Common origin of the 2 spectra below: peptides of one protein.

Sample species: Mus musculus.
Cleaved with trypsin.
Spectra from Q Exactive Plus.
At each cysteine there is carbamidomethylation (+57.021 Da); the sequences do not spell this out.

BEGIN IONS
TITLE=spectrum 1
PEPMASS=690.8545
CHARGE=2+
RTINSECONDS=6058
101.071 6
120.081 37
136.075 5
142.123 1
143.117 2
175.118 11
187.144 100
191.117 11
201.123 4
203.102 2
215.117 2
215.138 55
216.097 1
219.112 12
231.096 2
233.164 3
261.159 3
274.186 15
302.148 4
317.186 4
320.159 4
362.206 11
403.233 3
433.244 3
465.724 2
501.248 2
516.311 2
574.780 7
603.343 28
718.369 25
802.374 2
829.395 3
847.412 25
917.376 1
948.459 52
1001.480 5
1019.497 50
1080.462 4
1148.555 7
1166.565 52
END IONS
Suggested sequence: TLFATEDSLEVR
Certainty: 99%
Peaks accounted for: imm(F) 120.081; y1 175.118; a2 187.144; internal FA-CO 191.117; internal SL 201.123; internal TE-CO 203.102; b2 215.138; internal FA 219.112; internal TE 231.096; internal LF-CO 233.164; internal LF 261.159; y2 274.186; internal FAT-H2O 302.148; internal FAT 320.159; b3 362.206; b4 433.244; y8-H2O 2+ 465.724; y9-H2O 2+ 501.248; y4 516.311; y10-H2O 2+ 574.780; y5 603.343; y6 718.369; y7-H2O 829.395; y7 847.412; y8 948.459; y9-H2O 1001.480; y9 1019.497; y10-H2O 1148.555; y10 1166.565

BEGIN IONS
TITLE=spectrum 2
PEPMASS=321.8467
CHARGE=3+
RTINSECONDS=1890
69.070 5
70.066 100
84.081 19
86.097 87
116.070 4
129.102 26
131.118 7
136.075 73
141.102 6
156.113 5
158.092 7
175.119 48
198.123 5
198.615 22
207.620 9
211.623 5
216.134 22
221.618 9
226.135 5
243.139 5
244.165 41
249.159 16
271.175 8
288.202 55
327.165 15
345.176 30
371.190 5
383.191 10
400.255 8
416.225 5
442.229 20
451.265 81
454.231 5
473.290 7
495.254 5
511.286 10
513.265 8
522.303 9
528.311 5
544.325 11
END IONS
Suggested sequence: SKEPAYIR
Certainty: 99%
Peaks accounted for: imm(P) 70.066; imm(K-NH3) 84.081; imm(L/I) 86.097; imm(Y) 136.075; y1-NH3 158.092; y1 175.119; b2-H2O 198.123; b2 216.134; b4 2+ 221.618; y3 2+ 226.135; y2-NH3 271.175; y2 288.202; b3-H2O 327.165; b3 345.176; b4 442.229; y3 451.265; b5-H2O 495.254; b5 513.265; y4 522.303

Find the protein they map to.
Unconventional myosin-Ic (Myo1c, Q9WTI7).

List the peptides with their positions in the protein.
SKEPAYIR (617-624), TLFATEDSLEVR (722-733).

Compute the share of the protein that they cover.
Covered residues: 20/1063 (2%).